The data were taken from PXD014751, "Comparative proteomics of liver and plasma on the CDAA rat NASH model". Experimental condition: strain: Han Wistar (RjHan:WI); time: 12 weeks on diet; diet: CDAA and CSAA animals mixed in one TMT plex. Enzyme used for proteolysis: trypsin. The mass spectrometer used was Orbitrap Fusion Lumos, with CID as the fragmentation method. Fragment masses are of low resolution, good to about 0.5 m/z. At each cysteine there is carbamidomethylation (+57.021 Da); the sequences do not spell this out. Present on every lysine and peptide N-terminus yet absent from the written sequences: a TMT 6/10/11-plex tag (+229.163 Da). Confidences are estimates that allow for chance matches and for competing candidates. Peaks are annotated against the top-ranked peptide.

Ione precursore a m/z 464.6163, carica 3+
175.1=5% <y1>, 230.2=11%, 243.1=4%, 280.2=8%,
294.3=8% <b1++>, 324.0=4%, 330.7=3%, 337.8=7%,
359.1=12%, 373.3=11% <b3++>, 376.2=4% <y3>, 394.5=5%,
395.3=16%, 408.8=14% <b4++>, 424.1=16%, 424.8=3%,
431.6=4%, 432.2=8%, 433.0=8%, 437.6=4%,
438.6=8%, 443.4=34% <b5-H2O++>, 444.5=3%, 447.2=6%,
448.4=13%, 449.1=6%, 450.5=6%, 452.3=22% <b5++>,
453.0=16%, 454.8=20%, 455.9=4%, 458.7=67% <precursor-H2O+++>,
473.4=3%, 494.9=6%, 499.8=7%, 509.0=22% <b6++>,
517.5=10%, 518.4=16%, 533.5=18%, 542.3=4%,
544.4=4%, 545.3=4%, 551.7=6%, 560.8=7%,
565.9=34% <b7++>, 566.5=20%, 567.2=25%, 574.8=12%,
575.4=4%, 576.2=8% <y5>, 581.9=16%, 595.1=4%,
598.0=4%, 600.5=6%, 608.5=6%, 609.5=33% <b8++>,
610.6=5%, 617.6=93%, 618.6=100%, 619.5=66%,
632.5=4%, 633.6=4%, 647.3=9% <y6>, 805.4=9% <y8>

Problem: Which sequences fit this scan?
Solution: KSAASLNSR
Conf.: near certain

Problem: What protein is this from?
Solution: Serine protease 1 (PRSS1, P00760, Bos taurus), residues 114 to 122.

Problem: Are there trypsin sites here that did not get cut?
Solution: 1 skipped, after K1.

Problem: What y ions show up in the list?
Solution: y1, y3, y5, y6 and y8.